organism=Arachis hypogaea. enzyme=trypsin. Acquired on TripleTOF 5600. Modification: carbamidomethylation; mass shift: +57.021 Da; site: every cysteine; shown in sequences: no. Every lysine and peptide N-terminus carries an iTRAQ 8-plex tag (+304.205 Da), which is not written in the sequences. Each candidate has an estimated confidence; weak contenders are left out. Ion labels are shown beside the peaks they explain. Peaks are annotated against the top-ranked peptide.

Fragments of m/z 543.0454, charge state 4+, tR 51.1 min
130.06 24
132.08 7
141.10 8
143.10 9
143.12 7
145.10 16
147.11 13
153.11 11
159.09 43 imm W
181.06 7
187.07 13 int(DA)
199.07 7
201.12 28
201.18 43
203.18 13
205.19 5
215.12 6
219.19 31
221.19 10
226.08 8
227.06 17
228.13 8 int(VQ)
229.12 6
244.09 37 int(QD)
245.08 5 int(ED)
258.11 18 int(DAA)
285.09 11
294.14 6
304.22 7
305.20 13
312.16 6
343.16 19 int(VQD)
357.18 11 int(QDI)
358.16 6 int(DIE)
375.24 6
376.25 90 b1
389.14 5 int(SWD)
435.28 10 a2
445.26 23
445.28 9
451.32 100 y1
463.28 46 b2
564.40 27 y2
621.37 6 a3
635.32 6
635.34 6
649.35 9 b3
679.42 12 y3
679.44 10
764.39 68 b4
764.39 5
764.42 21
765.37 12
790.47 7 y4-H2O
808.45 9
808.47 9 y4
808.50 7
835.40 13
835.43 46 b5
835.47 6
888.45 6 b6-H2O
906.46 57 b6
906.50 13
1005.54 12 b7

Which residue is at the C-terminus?
Lysine (K)

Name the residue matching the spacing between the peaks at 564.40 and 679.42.
The peaks are 115.02 apart, matching aspartate (D) with residue mass 115.03.

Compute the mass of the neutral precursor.
The neutral mass is 2168.152 Da, from (m/z − 1.00728) × 4.

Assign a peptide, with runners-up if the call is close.
ASWDAAVQDIEDLK
Confidence: 99%